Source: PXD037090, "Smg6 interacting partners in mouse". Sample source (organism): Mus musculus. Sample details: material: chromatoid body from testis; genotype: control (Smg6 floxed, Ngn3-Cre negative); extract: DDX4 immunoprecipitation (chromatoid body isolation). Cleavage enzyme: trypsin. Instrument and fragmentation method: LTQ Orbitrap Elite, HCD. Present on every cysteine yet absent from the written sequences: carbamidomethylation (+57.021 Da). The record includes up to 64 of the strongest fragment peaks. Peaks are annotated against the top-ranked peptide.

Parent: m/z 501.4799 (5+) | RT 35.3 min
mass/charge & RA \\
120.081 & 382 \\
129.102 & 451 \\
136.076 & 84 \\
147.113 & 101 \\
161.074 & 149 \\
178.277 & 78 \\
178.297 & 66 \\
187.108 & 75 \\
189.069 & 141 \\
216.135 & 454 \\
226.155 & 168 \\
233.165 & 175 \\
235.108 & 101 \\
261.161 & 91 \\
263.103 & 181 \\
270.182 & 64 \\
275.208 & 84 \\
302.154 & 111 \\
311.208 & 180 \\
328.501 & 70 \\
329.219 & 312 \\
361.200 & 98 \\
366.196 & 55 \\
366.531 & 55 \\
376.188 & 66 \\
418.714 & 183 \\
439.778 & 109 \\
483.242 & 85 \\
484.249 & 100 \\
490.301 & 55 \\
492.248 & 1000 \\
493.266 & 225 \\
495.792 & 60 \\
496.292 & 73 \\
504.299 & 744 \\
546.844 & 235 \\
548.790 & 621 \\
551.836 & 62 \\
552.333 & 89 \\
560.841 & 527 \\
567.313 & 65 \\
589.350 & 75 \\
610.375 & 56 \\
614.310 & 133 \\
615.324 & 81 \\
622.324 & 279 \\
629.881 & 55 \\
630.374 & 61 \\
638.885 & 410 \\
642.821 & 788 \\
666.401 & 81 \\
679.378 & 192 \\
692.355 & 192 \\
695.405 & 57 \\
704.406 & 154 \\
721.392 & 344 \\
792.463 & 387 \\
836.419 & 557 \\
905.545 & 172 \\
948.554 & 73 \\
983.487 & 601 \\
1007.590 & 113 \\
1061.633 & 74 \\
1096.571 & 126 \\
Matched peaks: y1 +K (147.113), y2 +K (275.208), y5 +ESM (622.324), y6 +V (721.392), y6²⁺ (361.200), y7 +D (836.419), y7²⁺ (418.714), y8 +F (983.487), y8²⁺ (492.248), y8³⁺ (328.501), y9 +I (1096.571), y9²⁺ (548.790), y9³⁺ (366.196), y10²⁺ +M (614.310), y11²⁺ +G (642.821), y12²⁺ +V (692.355), b2 +SK (216.135), b3 +L (329.219), b8²⁺ (439.778), b9 +E (1007.590), b9²⁺ (504.299), b10²⁺ +L (560.841), b11²⁺ +V (610.375), b12²⁺ +G (638.885), b13²⁺ +M (704.406), y1-H2O (129.102), y8-H2O²⁺ (483.242), b3-H2O (311.208), b10-H2O²⁺ (551.836), b12-H2O²⁺ (629.881), b12-NH3²⁺ (630.374), b13-H2O²⁺ (695.405), GM-CO internal (161.074), GM internal (189.069), PK internal (226.155), IF-CO internal (233.165), FD-CO internal (235.108), IF internal (261.161), FD internal (263.103), LVG internal (270.182), GMI internal (302.154), IFD internal (376.188), PVQEL internal (567.313), PKPVQE internal (679.378), F immonium (120.081), y9³⁺ M+1 (366.531)
Proposed sequence: SKLPKPVQELVGMIFDVESMKK - 99%
Molecular formula: C113H191N27O32S2 | Precursor mass error: +1.6 ppm | Matched intensity: 84% | Cleavages seen: 14 of 21 | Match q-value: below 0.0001 | Organism: Mus musculus | Order not shown by the fragments: S1-K2, P4-Q8, E18-M20